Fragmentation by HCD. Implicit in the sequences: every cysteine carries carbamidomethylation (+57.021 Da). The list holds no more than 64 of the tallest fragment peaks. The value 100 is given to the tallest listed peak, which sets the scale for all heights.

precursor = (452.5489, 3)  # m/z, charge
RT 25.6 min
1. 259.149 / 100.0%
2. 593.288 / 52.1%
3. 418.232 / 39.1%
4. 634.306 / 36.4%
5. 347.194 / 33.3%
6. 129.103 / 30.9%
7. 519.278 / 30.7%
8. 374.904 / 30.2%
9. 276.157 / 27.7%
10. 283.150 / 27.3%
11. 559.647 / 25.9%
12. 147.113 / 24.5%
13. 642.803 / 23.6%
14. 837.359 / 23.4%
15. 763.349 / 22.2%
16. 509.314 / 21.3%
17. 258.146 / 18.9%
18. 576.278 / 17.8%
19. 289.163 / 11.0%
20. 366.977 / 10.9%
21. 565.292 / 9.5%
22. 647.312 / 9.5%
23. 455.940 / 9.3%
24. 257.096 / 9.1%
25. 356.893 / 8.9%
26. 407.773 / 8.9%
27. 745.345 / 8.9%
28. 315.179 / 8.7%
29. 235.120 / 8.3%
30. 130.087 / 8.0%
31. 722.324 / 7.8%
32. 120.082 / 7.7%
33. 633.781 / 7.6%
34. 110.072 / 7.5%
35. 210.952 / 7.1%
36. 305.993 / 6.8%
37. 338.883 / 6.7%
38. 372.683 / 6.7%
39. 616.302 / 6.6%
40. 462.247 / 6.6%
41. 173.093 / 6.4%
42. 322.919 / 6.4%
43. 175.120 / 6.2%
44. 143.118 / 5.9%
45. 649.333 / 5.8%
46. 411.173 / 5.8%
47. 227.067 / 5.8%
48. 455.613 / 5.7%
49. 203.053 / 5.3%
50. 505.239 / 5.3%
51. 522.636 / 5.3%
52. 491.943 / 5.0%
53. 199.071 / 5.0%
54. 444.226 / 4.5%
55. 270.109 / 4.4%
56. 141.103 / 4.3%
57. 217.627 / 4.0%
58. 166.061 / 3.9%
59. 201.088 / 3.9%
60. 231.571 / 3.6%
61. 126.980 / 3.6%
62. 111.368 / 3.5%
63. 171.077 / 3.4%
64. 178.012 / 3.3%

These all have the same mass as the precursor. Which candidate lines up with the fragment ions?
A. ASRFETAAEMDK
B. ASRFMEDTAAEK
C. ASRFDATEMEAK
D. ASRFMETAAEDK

Answer B: ASRFMEDTAAEK.

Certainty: 99%
Fragment ions:
immonium F 120.082
y1-H2O 129.103
y1-NH3 130.087
y1 147.113
int. TA 173.093
int. AE 201.088
y2-H2O 258.146
y2 276.157
b3 315.179
y3 347.194
y4 418.232
b4 462.247
y5 519.278
a5 565.292
b5 593.288
y6-H2O 616.302
y6 634.306
y11++ 642.803
b6 722.324
y7-H2O 745.345
y7 763.349
b7 837.359